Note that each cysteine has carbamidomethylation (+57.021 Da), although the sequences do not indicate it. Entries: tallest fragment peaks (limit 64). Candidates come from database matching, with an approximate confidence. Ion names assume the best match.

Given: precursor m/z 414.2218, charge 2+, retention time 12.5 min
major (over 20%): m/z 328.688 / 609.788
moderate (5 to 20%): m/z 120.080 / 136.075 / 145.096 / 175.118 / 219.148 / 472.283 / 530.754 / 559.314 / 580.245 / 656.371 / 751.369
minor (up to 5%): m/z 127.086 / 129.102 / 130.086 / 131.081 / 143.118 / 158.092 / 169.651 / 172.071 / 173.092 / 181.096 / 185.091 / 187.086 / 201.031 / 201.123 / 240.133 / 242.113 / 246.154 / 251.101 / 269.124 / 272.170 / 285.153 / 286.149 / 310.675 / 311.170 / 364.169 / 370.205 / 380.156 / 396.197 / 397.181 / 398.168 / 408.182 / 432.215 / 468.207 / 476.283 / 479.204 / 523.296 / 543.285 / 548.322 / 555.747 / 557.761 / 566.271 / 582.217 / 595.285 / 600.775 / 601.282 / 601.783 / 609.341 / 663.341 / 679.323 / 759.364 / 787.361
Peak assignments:
175.118: y1
246.154: y2
543.285: y5
656.371: y6
328.688: y6^2
172.071: b2
285.153: b3
158.092: y1-17
Top hit: GNIAPEAR
Probability: 0.80
Other candidates: none in contention
Neutral mass: 826.429 Da

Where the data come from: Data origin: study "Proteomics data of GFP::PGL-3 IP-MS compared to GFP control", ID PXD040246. This one is from Caenorhabditis elegans. Experimental condition: material: embryos; treatment: heat stress (26 °C); extract: GFP-Trap immunoprecipitation. The peptides result from digestion with trypsin. Acquisition details: instrument Orbitrap Exploris 480, fragmentation HCD.